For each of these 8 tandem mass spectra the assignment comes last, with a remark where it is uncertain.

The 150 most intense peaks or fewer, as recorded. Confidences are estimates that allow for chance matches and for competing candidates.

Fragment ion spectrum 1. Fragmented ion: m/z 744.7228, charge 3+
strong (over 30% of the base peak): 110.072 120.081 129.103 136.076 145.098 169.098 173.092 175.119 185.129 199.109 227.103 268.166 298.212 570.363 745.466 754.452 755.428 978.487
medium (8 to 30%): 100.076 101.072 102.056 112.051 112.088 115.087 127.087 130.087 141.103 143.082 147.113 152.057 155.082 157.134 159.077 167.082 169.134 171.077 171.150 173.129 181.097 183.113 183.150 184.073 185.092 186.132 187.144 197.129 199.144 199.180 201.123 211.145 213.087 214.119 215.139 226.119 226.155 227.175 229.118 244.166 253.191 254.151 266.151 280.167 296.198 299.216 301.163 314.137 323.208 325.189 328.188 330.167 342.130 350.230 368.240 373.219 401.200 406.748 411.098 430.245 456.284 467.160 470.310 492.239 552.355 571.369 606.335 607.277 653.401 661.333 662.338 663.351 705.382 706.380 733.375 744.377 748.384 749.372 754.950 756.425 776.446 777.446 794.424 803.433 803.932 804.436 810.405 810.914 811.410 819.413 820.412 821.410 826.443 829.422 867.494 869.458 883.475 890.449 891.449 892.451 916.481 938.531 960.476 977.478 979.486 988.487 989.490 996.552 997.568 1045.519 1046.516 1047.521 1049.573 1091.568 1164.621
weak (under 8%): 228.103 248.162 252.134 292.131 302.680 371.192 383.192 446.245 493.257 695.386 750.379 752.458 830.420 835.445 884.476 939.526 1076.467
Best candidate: ATLDPEPSVSSVAKVT(ph)PPKTK
Match probability: 90%
Annotated peaks: 102.056 (immonium E); 129.103 (y1-H2O+); 130.087 (y1-NH3+); 145.098 (a2+); 147.113 (y1+); 155.082 (b2-H2O+); 173.092 (b2+); 248.162 (y2+); 268.166 (b3-H2O+); 314.137 (int(EPS)); 323.208 (int(PPK)); 330.167 (int(TLD)); 342.130 (int(DPE)); 371.192 (int(PSVS)); 383.192 (b4-H2O+); 401.200 (b4+); 456.284 (y4-NH3+); 552.355 (y5-H2O+); 570.363 (y5+); 571.369 (y5+ iso1); 653.401 (y6-H3PO4+); 752.458 (y7-H3PO4+); 754.452 (y15-H3PO4++); 754.950 (y15-H3PO4++ iso1); 794.424 (y15-H2O++); 803.433 (y15++); 803.932 (y15++ iso1); 804.436 (y15++ iso2); 867.494 (y17-H3PO4++); 916.481 (y17++); 1049.573 (y9+)

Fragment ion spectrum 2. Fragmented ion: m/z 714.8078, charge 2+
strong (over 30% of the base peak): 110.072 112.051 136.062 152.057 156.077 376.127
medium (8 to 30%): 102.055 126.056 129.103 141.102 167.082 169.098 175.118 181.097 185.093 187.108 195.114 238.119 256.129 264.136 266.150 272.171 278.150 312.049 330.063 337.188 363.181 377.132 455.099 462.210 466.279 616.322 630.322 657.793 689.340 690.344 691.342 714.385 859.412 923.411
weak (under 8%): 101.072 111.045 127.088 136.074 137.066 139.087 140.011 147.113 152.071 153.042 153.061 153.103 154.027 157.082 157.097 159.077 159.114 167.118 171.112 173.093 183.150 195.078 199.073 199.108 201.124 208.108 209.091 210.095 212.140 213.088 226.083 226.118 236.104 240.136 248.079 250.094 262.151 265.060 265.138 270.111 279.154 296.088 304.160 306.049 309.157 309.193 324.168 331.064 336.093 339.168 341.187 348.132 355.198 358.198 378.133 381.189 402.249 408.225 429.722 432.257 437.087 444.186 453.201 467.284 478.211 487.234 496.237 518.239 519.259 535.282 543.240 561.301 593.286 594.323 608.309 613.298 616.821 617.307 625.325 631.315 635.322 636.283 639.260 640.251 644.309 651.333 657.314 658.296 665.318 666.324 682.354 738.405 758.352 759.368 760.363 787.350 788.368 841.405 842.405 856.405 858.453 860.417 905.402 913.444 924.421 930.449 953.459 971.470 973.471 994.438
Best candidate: APS(ph)VAPTNM(ox)TGMR
Match probability: 85%
Annotated peaks: 141.102 (a2+); 169.098 (b2+); 175.118 (y1+); 238.119 (b3-H3PO4+); 336.093 (b3+); 337.188 (b4-H3PO4+); 363.181 (y3+); 408.225 (b5-H3PO4+); 453.201 (y8-H2O++); 462.210 (y8++); 859.412 (y8-CH4SO+); 860.417 (y8-CH4SO+ iso1); 905.402 (y8-H2O+); 923.411 (y8+); 924.421 (y8+ iso1); 930.449 (y9-CH4SO+); 994.438 (y9+)

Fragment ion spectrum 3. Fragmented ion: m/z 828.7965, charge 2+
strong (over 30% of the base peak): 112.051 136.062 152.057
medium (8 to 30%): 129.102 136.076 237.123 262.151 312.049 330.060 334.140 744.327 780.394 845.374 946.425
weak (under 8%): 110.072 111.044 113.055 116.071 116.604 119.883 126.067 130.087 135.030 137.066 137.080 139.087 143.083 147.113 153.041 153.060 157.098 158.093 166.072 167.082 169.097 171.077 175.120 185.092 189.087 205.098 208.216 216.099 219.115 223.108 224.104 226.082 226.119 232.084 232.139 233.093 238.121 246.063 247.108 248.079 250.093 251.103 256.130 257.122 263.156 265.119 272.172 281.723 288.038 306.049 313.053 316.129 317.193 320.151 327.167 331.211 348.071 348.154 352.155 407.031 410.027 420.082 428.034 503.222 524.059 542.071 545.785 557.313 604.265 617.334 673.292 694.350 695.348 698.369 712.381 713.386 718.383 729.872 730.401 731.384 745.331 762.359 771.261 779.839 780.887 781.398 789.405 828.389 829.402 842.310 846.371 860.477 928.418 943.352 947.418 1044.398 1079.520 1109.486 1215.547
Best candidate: YSTYTTAS(ph)TGS(ph)DSR
Match probability: 65%
Also possible: YSTYTT(ph)ASTGS(ph)DSR (confidence 15%); YSTYT(ph)TASTGS(ph)DSR (confidence 5%)
Annotated peaks (first sequence): 136.076 (immonium Y); 137.080 (immonium Y iso1); 158.093 (y1-NH3+); 175.120 (y1+); 223.108 (a2+); 233.093 (b2-H2O+); 251.103 (b2+); 262.151 (y2+); 263.156 (y2+ iso1); 334.140 (b3-H2O+); 352.155 (b3+); 503.222 (y5-H3PO4+); 604.265 (y6-H3PO4+); 771.261 (y7-H3PO4+); 842.310 (y8-H3PO4+); 943.352 (y9-H3PO4+); 1044.398 (y10-H3PO4+)

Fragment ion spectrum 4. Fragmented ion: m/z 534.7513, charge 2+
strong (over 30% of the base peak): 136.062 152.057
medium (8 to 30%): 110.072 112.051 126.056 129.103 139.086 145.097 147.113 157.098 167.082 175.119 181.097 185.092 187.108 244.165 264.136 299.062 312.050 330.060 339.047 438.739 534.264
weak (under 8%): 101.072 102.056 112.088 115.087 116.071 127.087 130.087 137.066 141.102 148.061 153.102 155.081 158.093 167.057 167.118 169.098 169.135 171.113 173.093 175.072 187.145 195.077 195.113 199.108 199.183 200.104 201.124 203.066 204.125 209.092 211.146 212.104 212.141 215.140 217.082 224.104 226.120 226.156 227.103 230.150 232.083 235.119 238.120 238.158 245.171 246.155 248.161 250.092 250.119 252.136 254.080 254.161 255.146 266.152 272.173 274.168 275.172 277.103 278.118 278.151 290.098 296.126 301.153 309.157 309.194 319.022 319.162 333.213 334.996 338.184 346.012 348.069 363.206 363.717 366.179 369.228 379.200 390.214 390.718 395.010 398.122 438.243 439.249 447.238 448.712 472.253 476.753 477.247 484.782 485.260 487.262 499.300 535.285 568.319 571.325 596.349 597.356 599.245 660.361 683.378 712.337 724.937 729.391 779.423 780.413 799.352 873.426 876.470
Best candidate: TAPSLS(ph)STPK
Match probability: 30%
Also possible: TAPSLSS(ph)TPK (confidence 30%); TAPSLSST(ph)PK (confidence 30%)
Annotated peaks (first sequence): 129.103 (y1-H2O+); 130.087 (y1-NH3+); 145.097 (a2+); 147.113 (y1+); 155.081 (b2-H2O+); 173.093 (b2+); 226.156 (y2-H2O+); 244.165 (y2+); 245.171 (y2+ iso1); 252.136 (b3-H2O+); 448.712 (y8++); 599.245 (y5+); 712.337 (y6+); 799.352 (y7+)

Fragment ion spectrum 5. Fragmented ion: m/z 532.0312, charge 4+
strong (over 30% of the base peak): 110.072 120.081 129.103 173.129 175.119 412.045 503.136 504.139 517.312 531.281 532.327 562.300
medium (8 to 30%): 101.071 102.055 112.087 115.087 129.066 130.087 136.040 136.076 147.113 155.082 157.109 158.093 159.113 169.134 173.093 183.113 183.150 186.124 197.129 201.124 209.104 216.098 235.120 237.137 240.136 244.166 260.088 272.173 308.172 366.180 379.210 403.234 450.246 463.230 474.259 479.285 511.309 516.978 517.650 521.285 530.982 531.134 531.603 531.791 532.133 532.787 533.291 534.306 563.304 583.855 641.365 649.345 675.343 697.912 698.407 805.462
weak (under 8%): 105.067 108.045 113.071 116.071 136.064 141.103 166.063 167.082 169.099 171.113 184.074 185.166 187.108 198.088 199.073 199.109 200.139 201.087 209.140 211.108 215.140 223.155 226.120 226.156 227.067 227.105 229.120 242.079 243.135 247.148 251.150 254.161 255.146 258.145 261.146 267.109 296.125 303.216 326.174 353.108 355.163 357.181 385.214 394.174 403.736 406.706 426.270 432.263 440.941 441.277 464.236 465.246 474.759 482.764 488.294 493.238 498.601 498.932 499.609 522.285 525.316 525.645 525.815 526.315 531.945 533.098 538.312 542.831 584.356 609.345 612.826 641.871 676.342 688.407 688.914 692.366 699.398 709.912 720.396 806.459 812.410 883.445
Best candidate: AHVAAAQAEDGSLVPVEHVPK
Match probability: 90%
Annotated peaks: 101.071 (immonium Q); 102.055 (immonium E); 110.072 (immonium H); 129.103 (y1-H2O+); 130.087 (y1-NH3+); 147.113 (y1+); 209.104 (b2+); 226.156 (y2-H2O+); 240.136 (int(GSL-H2O)); 242.079 (int(DGS-H2O)); 244.166 (y2+); 258.145 (int(GSL)); 260.088 (int(DGS)); 261.146 (b6++); 308.172 (b3+); 326.174 (int(PVE)); 366.180 (int(VEH)); 379.210 (b4+); 403.234 (y7++); 403.736 (y7++ iso1); 450.246 (b5+); 463.230 (int(PVEH)); 464.236 (int(PVEH) iso1); 465.246 (int(VEHV)); 521.285 (b6+); 522.285 (b6+ iso1); 562.300 (int(PVEHV)); 563.304 (int(PVEHV) iso1); 609.345 (y5+); 649.345 (b7+); 805.462 (y7+); 806.459 (y7+ iso1)

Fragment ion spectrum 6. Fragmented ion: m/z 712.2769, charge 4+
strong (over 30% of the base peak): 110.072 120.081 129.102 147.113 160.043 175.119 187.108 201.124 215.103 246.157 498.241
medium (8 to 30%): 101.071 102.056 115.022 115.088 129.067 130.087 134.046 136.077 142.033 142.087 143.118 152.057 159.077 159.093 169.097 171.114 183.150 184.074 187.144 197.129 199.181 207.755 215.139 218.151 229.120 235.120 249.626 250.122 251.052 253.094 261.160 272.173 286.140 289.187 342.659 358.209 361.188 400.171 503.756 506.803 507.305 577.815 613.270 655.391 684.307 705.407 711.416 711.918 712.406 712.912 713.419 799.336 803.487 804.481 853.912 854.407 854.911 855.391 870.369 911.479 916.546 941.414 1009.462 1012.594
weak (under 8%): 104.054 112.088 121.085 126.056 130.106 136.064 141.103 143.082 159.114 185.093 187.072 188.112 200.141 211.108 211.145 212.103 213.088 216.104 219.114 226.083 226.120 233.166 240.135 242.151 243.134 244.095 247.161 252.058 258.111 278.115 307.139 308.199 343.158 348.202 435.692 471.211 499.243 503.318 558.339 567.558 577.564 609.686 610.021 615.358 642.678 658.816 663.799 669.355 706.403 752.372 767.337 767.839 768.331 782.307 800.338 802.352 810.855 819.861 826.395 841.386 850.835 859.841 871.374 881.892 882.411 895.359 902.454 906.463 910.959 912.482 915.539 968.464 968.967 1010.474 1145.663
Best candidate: S(ph)SSFHRPRS(ph)PSMDDSAAADADHDAR
Match probability: 30%
Also possible: S(ph)S(ph)SFHRPRSPSMDDSAAADADHDAR (confidence 10%); S(ph)SSFHRPRSPS(ph)MDDSAAADADHDAR (confidence 10%); SS(ph)SFHRPRS(ph)PSMDDSAAADADHDAR (confidence 5%)
Annotated peaks (first sequence): 104.054 (immonium M); 110.072 (immonium H); 112.088 (immonium R-NH3); 120.081 (immonium F); 121.085 (immonium F iso1); 175.119 (y1+); 244.095 (b3-H3PO4+); 246.157 (y2+); 247.161 (y2+ iso1); 249.626 (y4++); 258.111 (int(AAD)); 307.139 (y5++); 342.659 (y6++); 343.158 (y6++ iso1); 361.188 (y3+); 400.171 (y7++); 435.692 (y8++); 471.211 (y9++); 498.241 (y4+); 499.243 (y4+ iso1); 613.270 (y5+); 684.307 (y6+); 782.307 (b6+); 799.336 (y7+); 800.338 (y7+ iso1); 870.369 (y8+); 871.374 (y8+ iso1); 941.414 (y9+)

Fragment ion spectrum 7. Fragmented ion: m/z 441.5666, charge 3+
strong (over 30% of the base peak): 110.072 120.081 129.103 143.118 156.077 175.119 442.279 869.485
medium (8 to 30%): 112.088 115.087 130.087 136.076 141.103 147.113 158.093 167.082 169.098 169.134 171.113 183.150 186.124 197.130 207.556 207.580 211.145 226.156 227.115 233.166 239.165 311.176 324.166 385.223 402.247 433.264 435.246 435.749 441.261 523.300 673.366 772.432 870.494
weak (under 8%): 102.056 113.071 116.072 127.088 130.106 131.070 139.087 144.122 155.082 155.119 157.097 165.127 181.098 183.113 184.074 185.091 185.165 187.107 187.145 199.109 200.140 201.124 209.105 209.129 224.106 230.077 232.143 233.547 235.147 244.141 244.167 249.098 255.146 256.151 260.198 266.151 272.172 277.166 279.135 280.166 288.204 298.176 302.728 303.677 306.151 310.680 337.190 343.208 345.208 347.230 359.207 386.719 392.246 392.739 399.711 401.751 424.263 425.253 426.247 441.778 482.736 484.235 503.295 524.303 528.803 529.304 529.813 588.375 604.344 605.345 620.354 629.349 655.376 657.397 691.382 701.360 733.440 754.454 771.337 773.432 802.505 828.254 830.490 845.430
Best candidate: GLGKPVS(ph)TTNLR
Match probability: 95%
Annotated peaks: 112.088 (immonium R-NH3); 143.118 (a2+); 144.122 (a2+ iso1); 158.093 (y1-NH3+); 171.113 (b2+); 175.119 (y1+); 200.140 (a3+); 288.204 (y2+); 385.223 (y3-NH3+); 386.719 (y7-H3PO4++); 402.247 (y3+); 435.246 (y8-H3PO4++); 435.749 (y8-H3PO4++ iso1); 484.235 (y8++); 503.295 (y4+); 604.344 (y5+); 673.366 (y6-H3PO4+); 771.337 (y6+); 772.432 (y7-H3PO4+); 773.432 (y7-H3PO4+ iso1); 869.485 (y8-H3PO4+); 870.494 (y8-H3PO4+ iso1)

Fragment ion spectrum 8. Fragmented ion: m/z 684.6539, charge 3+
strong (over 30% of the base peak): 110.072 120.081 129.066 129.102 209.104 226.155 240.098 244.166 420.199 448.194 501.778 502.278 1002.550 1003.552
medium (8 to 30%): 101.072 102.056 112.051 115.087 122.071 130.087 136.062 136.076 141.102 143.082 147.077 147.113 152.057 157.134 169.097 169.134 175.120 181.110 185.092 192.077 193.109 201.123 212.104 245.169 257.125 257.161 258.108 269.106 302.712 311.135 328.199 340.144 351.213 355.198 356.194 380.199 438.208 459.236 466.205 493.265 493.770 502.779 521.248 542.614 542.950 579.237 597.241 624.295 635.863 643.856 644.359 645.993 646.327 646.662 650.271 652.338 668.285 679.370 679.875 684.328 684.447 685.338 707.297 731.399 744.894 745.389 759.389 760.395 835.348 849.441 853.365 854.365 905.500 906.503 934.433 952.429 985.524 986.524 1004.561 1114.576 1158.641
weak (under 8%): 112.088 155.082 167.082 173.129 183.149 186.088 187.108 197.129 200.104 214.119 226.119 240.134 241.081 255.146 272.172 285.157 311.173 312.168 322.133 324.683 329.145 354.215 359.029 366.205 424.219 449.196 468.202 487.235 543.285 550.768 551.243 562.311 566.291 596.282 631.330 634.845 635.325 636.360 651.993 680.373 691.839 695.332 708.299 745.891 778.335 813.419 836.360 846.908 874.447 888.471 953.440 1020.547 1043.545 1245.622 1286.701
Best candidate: EQAHMAGAGVPPRPNS(ph)QPK
Match probability: 99%
Annotated peaks: 101.072 (immonium Q); 102.056 (a1+); 110.072 (immonium H); 112.088 (immonium R-NH3); 129.066 (int(AG)); 129.102 (y1-H2O+); 130.087 (y1-NH3+); 147.113 (y1+); 169.134 (int(VP-CO)); 181.110 (int(AH-CO)); 186.088 (int(GAG)); 197.129 (int(VP)); 200.104 (int(QA)); 209.104 (int(AH)); 212.104 (int(PN)); 226.119 (int(QP)); 226.155 (y2-H2O+); 240.098 (b2-H2O+); 241.081 (b2-NH3+); 244.166 (y2+); 245.169 (y2+ iso1); 257.125 (int(AGAG)); 258.108 (b2+); 269.106 (int(HM)); 285.157 (int(GAGV)); 311.135 (b3-H2O+); 329.145 (b3+); 340.144 (int(AHM)); 351.213 (int(PPR)); 354.215 (y3-H2O+); 355.198 (y3-NH3+); 438.208 (a4+); 448.194 (b4-H2O+); 449.196 (b4-H2O+ iso1); 466.205 (b4+); 468.202 (b10-NH3++); 501.778 (y9-H3PO4++); 502.278 (y9-H3PO4++ iso1); 502.779 (y9-H3PO4++ iso2); 550.768 (y9++); 562.311 (int(PPRPN)); 579.237 (b5-H2O+); 597.241 (b5+); 643.856 (y13-H3PO4++); 644.359 (y13-H3PO4++ iso1); 650.271 (b6-H2O+); 651.993 (parent-H3PO4+++); 652.338 (y6-H3PO4+); 668.285 (b6+); 679.370 (y14-H3PO4++); 679.875 (y14-H3PO4++ iso1); 680.373 (y14-H3PO4++ iso2); 691.839 (b14-NH3++); 707.297 (b7-H2O+); 708.299 (b7-H2O+ iso1); 744.894 (y15-H3PO4++); 745.389 (y15-H3PO4++ iso1); 745.891 (y15-H3PO4++ iso2); 778.335 (b8-H2O+); 813.419 (y16-H3PO4++); 835.348 (b9-H2O+); 853.365 (b9+); 854.365 (b9+ iso1); 905.500 (y8-H3PO4+); 906.503 (y8-H3PO4+ iso1); 934.433 (b10-H2O+); 952.429 (b10+); 953.440 (b10+ iso1); 1002.550 (y9-H3PO4+); 1003.552 (y9-H3PO4+ iso1); 1004.561 (y9-H3PO4+ iso2); 1158.641 (y11-H3PO4+); 1286.701 (y13-H3PO4+)

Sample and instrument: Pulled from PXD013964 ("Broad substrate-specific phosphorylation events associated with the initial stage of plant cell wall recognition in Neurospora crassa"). The biological material was derived from Neurospora crassa. Enzymatic digestion was performed using trypsin. The mass spectrometer was Q Exactive.